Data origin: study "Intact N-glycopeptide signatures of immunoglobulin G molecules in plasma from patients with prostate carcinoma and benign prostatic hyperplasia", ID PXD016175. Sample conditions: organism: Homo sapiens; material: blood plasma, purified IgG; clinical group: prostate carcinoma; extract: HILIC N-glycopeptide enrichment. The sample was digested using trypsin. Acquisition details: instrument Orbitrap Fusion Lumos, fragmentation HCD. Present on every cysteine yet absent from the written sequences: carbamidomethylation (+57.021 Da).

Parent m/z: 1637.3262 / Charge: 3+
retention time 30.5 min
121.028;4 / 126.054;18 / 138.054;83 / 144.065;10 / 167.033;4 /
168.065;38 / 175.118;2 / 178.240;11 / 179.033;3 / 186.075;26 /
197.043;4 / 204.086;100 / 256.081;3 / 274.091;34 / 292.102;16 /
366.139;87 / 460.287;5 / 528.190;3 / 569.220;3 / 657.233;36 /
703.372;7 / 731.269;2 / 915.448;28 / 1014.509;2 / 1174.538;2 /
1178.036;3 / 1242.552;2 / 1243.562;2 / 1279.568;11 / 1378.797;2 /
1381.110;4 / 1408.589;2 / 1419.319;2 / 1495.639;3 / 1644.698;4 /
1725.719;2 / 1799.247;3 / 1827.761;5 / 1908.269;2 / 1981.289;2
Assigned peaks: 175.118 (y1 +R), 460.287 (y4 +TAI), 703.372 (y6 +QD), 915.448 (y8 +PD), 1014.509 (y9 +V), 1174.538 (y10 +C), 1495.639 (y13 +SSM[+15.9949]), 138.054 (HexNAc fragment), 144.065 (HexNAc fragment), 168.065 (HexNAc-2H2O), 186.075 (HexNAc-H2O), 204.086 (HexNAc), 274.091 (NeuAc-H2O), 292.102 (NeuAc), 366.139 (HexHexNAc), 528.190 (Hex2HexNAc), 657.233 (HexHexNAcNeuAc), 1178.036 (Y0^2+), 1279.568 (Y1^2+), 1381.110 (Y2^2+)
Peptide: GLTFQQN[+2553.9097]ASSM[+15.9949]CVPDQDTAIR as its M+1 isotope [highly likely]
Matched intensity: 86% | Bond coverage: 7 of 20 | Neutral mass: 4908.957 Da (M+1 peak) | Order not fixed by the main ion series: G1-A8, S9-M11, P14-D15, Q16-D17, T18-I20